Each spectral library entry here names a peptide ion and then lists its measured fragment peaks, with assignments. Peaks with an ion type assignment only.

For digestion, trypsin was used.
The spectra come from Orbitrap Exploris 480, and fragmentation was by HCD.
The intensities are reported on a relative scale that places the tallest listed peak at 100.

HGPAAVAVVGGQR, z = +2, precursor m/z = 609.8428
101.072 | 7 = imm Q
110.072 | 83 = imm H
141.105 | 3 = int. PA-CO
167.094 | 12 = a2
169.098 | 4 = int. PA
175.120 | 17 = y1
195.089 | 100 = b2
226.120 | 10 = int. GPA
240.134 | 5 = int. PAA
274.132 | 5 = b3-H2O
297.158 | 6 = int. GPAA
363.181 | 10 = b4
400.199 | 4 = y4-NH3
417.224 | 13 = y4
434.215 | 17 = b5
512.802 | 10 = y11(2+)
516.293 | 14 = y5
533.286 | 11 = b6
604.322 | 6 = b7
615.358 | 17 = y6
686.398 | 52 = y7
703.395 | 7 = b8
785.467 | 37 = y8
802.469 | 5 = b9
856.510 | 25 = y9
927.541 | 16 = y10
1024.596 | 98 = y11
1081.618 | 76 = y12
Conf.: near certain, 99%

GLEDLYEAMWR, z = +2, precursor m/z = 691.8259
102.056 | 14 = imm E
136.076 | 11 = imm Y
143.119 | 60 = a2
171.113 | 36 = b2
175.121 | 10 = y1
245.077 | 11 = int. ED
300.156 | 9 = b3
344.174 | 7 = y2-NH3
358.166 | 6 = int. LED
361.202 | 9 = y2
415.184 | 16 = b4
492.244 | 10 = y3
500.275 | 10 = a5
528.272 | 8 = b5
563.280 | 36 = y4
674.320 | 5 = y5-H2O
855.384 | 100 = y6
968.468 | 27 = y7
1083.501 | 48 = y8
1194.543 | 10 = y9-H2O
1212.544 | 31 = y9
Conf.: near certain, 99%

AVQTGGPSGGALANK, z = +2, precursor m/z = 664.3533
101.072 | 57 = imm Q
129.103 | 25 = y1-H2O
143.119 | 66 = a2
147.113 | 12 = y1
171.114 | 34 = b2
185.093 | 11 = int. PS
202.120 | 7 = int. QT-CO
212.105 | 16 = int. GGP
228.137 | 7 = int. VQ
230.115 | 21 = int. QT
261.157 | 30 = y2
287.138 | 10 = int. QTG
299.173 | 47 = b3
332.196 | 21 = y3
382.214 | 7 = b4-H2O
400.221 | 18 = b4
407.726 | 25 = y9(2+)
445.281 | 21 = y4
515.273 | 7 = y12(2+)
516.316 | 10 = y5
570.296 | 80 = y13-H2O(2+)
573.337 | 15 = y6
579.295 | 8 = y13(2+)
620.323 | 7 = y14-NH3(2+)
630.357 | 34 = y7
717.388 | 12 = y8
814.450 | 62 = y9
871.469 | 64 = y10
928.491 | 100 = y11
1029.536 | 98 = y12
1140.577 | 20 = y13-NH3
1157.601 | 12 = y13
Conf.: near certain, 99%